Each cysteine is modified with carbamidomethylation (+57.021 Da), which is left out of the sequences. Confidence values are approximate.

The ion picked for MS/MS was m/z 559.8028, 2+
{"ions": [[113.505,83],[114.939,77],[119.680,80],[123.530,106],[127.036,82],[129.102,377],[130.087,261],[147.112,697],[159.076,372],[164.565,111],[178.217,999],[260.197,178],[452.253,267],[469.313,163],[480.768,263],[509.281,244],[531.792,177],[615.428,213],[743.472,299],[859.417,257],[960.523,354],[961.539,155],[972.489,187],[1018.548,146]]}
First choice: TGGCQK(+114.04)LIK [near certain, 99%]
Molecular formula: C46H83N15O15S; Backbone bonds with an ion: 7 of 8; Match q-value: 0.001
Matched peaks:
- 129.102: y1-H2O
- 130.087: y1-NH3
- 147.112: y1
- 159.076: b2
- 260.197: y2
- 452.253: y6++
- 469.313: K(+114.04)LI internal
- 480.768: y7++
- 509.281: y8++
- 615.428: y4
- 743.472: y5
- 859.417: b7
- 960.523: y7
- 972.489: b8

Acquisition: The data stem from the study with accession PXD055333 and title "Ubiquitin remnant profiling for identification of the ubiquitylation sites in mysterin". Sample organism: Homo sapiens. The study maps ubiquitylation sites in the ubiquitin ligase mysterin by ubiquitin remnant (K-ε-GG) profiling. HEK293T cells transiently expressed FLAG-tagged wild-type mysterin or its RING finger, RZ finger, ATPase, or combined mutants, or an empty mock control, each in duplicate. Sample conditions: strain: HEK293T; material: cells; genotype: mysterin RING finger mutant (H4014N) overexpression; extract: K-ε-GG ubiquitin remnant peptide enrichment. Peptides were produced with trypsin as the protease. For these measurements the instrument was Orbitrap Fusion Lumos and fragmentation was done by HCD.